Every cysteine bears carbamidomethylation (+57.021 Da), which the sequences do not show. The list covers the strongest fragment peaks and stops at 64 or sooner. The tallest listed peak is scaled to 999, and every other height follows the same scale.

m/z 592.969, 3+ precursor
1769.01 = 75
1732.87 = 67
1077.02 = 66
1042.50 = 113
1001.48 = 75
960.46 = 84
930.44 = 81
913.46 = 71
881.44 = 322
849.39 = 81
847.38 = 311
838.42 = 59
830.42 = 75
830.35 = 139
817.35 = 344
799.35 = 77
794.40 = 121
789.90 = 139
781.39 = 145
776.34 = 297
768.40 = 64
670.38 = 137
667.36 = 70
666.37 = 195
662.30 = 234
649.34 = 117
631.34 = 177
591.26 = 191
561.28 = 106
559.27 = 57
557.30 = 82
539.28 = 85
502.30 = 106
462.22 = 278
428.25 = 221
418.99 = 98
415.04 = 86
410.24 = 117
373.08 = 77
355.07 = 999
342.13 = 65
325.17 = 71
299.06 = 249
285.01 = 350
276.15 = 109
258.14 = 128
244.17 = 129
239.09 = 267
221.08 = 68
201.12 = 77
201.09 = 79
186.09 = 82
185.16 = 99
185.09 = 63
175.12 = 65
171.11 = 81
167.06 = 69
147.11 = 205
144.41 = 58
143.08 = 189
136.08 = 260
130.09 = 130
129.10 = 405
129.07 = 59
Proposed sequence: TPGRPASTQSYEQNIK, 0.99
Monoisotopic mass: 1775.8802 Da; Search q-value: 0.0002; Protein match: Eukaryotic translation initiation factor 4E type 2 (EIF4E2, A0A671WQD1); Position in protein: 77-92; Species: Sparus aurata; Order taken from the database: G3-S7, Q13-I15
Annotated peaks: [(129.10, "y1-H2O"), (130.09, "y1-NH3"), (136.08, "imm. Y"), (147.11, "y1"), (171.11, "a2"), (325.17, "b7-H2O++"), (502.30, "y4"), (631.34, "y5"), (649.34, "b7-H2O"), (667.36, "b7"), (768.40, "b8"), (789.90, "y14++"), (794.40, "y6"), (838.42, "y15++"), (881.44, "y7")]

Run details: Species of origin: Sparus aurata. Label-free shotgun proteomics of gilthead seabream liver to characterise the hepatic stress response. Three separate trials (overcrowding, repeated net handling with air exposure, and hypoxia) each compared a control group with a challenged group in triplicate tanks, with two fish sampled per tank. Sample details: material: liver; trial: overcrowding; time: 54 days. Digest: trypsin. Note that the instrument was Q Exactive.